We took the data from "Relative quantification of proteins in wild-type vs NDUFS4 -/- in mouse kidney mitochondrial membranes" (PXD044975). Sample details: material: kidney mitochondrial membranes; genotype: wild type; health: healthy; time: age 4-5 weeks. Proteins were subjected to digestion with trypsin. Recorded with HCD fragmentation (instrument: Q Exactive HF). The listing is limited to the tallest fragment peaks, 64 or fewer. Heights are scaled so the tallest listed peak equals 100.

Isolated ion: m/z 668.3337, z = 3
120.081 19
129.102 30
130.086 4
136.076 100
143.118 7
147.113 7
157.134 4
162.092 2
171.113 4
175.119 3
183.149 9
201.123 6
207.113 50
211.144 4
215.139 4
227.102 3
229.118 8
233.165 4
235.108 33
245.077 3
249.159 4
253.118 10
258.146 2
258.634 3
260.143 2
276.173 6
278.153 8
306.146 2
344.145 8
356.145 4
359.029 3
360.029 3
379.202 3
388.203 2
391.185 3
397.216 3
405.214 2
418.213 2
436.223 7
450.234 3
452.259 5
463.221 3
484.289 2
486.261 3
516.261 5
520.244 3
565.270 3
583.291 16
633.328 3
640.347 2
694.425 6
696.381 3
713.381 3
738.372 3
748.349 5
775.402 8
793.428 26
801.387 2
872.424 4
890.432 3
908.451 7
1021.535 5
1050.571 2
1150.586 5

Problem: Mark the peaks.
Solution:
- 147.11: y1 +K
- 278.15: y2 +M
- 379.20: y3 +T
- 436.22: y4 +G
- 583.29: y5 +F
- 696.38: y6 +I
- 793.43: y7 +P
- 397.22: y7^2
- 908.45: y8 +D
- 1021.54: y9 +I
- 1150.59: y10 +E
- 713.38: y12^2 +FK
- 235.11: b2 +YA
- 463.22: b4 +VE
- 129.10: y1-H2O
- 130.09: y1-NH3
- 260.14: y2-H2O
- 418.21: y4-H2O
- 565.27: y5-H2O
- 775.40: y7-H2O
- 890.43: y8-H2O
- 207.11: a2
- 143.12: internal AV-CO
- 171.11: internal AV
- 183.15: internal PI-CO
- 201.12: internal VE-CO
- 211.14: internal PI
- 229.12: internal VE
- 245.08: internal ED
- 258.15: internal KE
- 276.17: internal FK
- 306.15: internal FGT
- 344.15: internal VED
- 405.21: internal FKE
- 520.24: internal EDFK
- 120.08: imm. F
- 136.08: imm. Y

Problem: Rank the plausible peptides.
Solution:
1. YAVEDFKEIDPIFGTMK (0.99)